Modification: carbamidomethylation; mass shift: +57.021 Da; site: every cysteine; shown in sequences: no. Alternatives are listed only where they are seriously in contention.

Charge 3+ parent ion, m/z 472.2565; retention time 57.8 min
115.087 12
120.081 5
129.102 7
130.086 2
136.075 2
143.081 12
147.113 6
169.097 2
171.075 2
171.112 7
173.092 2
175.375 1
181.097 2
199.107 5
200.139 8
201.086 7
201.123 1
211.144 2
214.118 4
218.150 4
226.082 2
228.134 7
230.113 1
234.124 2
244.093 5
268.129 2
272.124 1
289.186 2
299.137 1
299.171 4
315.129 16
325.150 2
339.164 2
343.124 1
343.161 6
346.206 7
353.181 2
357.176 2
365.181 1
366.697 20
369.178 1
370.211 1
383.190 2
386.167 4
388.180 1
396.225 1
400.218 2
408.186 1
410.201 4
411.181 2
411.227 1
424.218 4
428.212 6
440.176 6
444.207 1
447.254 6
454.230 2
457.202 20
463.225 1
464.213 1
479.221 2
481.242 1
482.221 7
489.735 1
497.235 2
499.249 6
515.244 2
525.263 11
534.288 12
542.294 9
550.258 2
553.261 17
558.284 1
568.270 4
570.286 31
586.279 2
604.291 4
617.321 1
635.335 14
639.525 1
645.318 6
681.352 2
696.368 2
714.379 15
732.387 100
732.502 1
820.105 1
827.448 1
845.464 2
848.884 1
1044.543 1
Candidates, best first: {"AAAENIIPTSTGAAK": "99%"}
Molecular formula: C60H103N17O22
Precursor mass error: +0.9 ppm
Intensity explained: 78%
Backbone bonds with an ion: 13 of 14
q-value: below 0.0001
Source protein: Glyceraldehyde-3-phosphate dehydrogenase 1 (gapA, P09124)
Protein positions: 200-214
Taxon: Bacillus subtilis
Measured neutral mass: 1413.748 Da
Residues whose order the peaks leave open: none
Peaks accounted for: 147.113 y1, 218.150 y2, 289.186 y3, 346.206 y4, 447.254 y5, 534.288 y6, 635.335 y7, 732.387 y8, 366.697 y8²⁺, 845.464 y9, 143.081 b2, 214.118 b3, 343.161 b4, 457.202 b5, 570.286 b6, 129.102 y1-H2O, 130.086 y1-NH3, 200.139 y2-H2O, 201.123 y2-NH3, 617.321 y7-H2O, 714.379 y8-H2O, 325.150 b4-H2O, 440.176 b5-NH3, 553.261 b6-NH3, 115.087 a2, 542.294 a6, 171.112 internal PT-CO, 173.092 internal AE-CO, 181.097 internal PT-H2O, 199.107 internal PT, 201.086 internal AE, 211.144 internal IP, 226.082 internal EN-H2O, 228.134 internal NI, 230.113 internal TGA, 244.093 internal EN, 272.124 internal AAE, 315.129 internal AEN, 339.164 internal ENI-H2O, 357.176 internal ENI, 386.167 internal AAEN, 428.212 internal AENI, 444.207 internal PTSTG, 515.244 internal PTSTGA

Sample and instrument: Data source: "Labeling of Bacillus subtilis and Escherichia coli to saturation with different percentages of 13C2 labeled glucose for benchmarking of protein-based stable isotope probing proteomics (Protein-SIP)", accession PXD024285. Species in the dataset: Escherichia coli and Bacillus subtilis subsp. subtilis 6051-HGW. The sample: strain: ATCC 6051; material: cells; medium: Bacillus minimal medium with glucose; treatment: glucose-2-13C labeling; dose: 0% 13C2 glucose (natural abundance). Protein digestion was performed with trypsin. Measured on Q Exactive Plus (HCD).